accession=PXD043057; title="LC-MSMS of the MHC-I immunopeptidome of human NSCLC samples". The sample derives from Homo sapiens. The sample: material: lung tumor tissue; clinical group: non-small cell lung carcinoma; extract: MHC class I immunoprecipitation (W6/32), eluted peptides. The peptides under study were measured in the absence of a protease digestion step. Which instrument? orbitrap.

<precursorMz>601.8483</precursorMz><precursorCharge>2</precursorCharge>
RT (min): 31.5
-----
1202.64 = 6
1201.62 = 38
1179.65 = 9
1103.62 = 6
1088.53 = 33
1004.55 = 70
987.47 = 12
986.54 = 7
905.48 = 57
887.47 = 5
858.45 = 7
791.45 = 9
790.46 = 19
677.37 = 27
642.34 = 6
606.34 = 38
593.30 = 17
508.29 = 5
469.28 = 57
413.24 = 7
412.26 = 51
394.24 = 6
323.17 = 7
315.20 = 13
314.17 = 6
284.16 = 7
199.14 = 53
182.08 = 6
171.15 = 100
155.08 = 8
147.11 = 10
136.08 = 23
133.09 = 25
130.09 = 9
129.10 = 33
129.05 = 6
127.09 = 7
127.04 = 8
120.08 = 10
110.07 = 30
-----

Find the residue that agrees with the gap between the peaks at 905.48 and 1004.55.
For a gap of 99.07, the match is valine (V), with residue mass 99.07.

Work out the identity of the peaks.
y1 = 147.11, y3 = 315.20, y4 = 412.26, y5 = 469.28, y6 = 606.34, y7 = 677.37, y8 = 790.46, y9 = 905.48, y10 = 1004.55, y11 = 1103.62, b2 = 199.14, b4 = 413.24, b8 = 791.45, y1-H2O = 129.10, y1-NH3 = 130.09, y4-H2O = 394.24, y9-H2O = 887.47, y10-H2O = 986.54, a2 = 171.15, int(GP-CO) = 127.09, int(GP) = 155.08, int(VVD) = 314.17, int(GPPA) = 323.17, imm(H) = 110.07

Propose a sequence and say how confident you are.
VVVDIAHGPPAK
Confidence: high, 99%

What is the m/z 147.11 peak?
m/z 147.11 is assigned as y1, that is, the last residue (K), charge 1+.

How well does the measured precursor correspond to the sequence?
Since the calculated m/z is 601.8482, the error works out to +0.1 ppm.

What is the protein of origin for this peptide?
Protein-arginine deiminase type-4 (PADI4, Q9UM07), residues 48 to 59.